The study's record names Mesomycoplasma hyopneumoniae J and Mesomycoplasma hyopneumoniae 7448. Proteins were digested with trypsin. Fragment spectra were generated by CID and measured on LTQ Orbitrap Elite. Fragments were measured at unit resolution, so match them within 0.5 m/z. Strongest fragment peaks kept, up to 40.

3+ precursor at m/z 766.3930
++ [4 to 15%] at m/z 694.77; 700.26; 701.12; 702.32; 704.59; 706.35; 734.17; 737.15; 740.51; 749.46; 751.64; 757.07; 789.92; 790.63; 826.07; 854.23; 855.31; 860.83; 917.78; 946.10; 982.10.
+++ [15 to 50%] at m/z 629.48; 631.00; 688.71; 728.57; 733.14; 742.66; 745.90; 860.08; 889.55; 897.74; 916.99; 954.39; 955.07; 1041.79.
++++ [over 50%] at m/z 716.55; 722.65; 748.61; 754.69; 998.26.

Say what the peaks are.
ion	m/z
y6	629.48
y7	742.66
y8	889.55
y12(2+)	704.59
y13(2+)	733.14
y14(2+)	789.92
y15(2+)	854.23
y16(2+)	897.74
y18(2+)	998.26
y19(2+)	1041.79
b8-NH3	702.32

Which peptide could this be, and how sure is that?
GGTSSNSQNGFKQDFIQALGLK (secure)

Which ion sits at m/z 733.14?
The m/z 733.14 peak is y13(2+), meaning the last 13 residues (GFKQDFIQALGLK), charge 2+.

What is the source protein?
P216 surface protein (MHP7448_0496, Q4A7M7, Mesomycoplasma hyopneumoniae), residues 1467 to 1488.